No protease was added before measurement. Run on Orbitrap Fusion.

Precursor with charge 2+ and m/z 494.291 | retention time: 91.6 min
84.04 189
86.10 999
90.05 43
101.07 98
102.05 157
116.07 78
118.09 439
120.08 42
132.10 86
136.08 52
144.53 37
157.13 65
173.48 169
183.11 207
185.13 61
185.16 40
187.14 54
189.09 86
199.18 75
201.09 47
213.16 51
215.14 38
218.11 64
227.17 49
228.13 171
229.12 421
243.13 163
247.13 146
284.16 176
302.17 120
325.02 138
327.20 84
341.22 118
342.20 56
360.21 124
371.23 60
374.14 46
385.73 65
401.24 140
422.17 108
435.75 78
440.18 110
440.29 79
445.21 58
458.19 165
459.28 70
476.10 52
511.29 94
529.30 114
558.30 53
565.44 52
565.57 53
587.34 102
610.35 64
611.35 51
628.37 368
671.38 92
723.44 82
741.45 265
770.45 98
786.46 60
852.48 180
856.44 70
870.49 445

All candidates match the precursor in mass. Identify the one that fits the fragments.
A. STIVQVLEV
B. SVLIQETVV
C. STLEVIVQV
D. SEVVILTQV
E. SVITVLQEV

Answer: A

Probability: 0.99
Fragment matches:
m/z 118.09: y1+
m/z 247.13: y2+
m/z 360.21: y3+
m/z 459.28: y4+
m/z 587.34: y5+
m/z 189.09: b2+
m/z 302.17: b3+
m/z 401.24: b4+
m/z 529.30: b5+
m/z 628.37: b6+
m/z 741.45: b7+
m/z 870.49: b8+
m/z 229.12: y2-H2O+
m/z 342.20: y3-H2O+
m/z 284.16: b3-H2O+
m/z 511.29: b5-H2O+
m/z 610.35: b6-H2O+
m/z 723.44: b7-H2O+
m/z 852.48: b8-H2O+
m/z 185.16: int IV-CO
m/z 187.14: int TI-CO
m/z 213.16: int IV
m/z 215.14: int TI
m/z 228.13: int VQ
m/z 243.13: int LE
m/z 327.20: int VQV
m/z 341.22: int IVQ
m/z 440.29: int IVQV
m/z 84.04: imm E-H2O
m/z 86.10: imm L/I
m/z 101.07: imm Q
m/z 102.05: imm E